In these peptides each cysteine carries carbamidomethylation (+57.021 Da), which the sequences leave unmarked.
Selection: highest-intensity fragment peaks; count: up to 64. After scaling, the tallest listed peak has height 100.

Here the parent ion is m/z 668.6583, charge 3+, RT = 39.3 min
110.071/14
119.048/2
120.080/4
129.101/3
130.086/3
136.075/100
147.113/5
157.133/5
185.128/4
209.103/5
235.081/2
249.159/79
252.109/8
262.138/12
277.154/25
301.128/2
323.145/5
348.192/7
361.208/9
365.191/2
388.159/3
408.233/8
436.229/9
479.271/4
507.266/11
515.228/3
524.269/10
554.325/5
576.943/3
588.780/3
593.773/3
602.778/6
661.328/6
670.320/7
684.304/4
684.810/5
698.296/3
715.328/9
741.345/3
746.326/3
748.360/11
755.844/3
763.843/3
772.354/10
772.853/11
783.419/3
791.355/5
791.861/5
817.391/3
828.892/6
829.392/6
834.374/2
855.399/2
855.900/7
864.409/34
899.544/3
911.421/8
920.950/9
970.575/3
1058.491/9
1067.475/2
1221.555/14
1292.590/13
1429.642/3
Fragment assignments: 147.11 (y1 +K); 262.14 (y2 +D); 361.21 (y3 +V); 524.27 (y4 +Y); 661.33 (y5 +H); 748.36 (y6 +S); 911.42 (y7 +Y); 1058.49 (y8 +F); 1221.56 (y9 +Y); 1292.59 (y10 +A); 1429.64 (y11 +H); 715.33 (y11 2+); 772.35 (y12 2+ +N); 828.89 (y13 2+ +I); 864.41 (y14 2+ +A); 920.95 (y15 2+ +L); 277.15 (b2 +YL); 348.19 (b3 +A); 783.42 (b7); 129.10 (y1-H2O); 130.09 (y1-NH3); 763.84 (y12-NH3 2+); 855.40 (y14-H2O 2+); 855.90 (y14-NH3 2+); 249.16 (a2); 157.13 (int. LA-CO); 185.13 (int. LA); 209.10 (int. HA); 252.11 (int. NH); 301.13 (int. HY); 323.15 (int. NHA); 365.19 (int. INH); 388.16 (int. YSH); 436.23 (int. AINH); 110.07 (imm(H)); 120.08 (imm(F)); 136.08 (imm(Y)); 772.85 (y12 2+ M+1); 829.39 (y13 2+ M+1)
Suggested sequence: YLAINHAYFYSHYVDK (0.99)
Modifications: none
Calculated mass: 2002.9577 Da
Precursor error: -2.3 ppm
Share of listed intensity explained: 83%
Bond coverage: 15 of 15
Precursor neutral mass: 2002.953 Da

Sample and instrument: Conditions of this sample: run type: standard. Fragmentation | HCD. Origin: chemical peptide synthesis.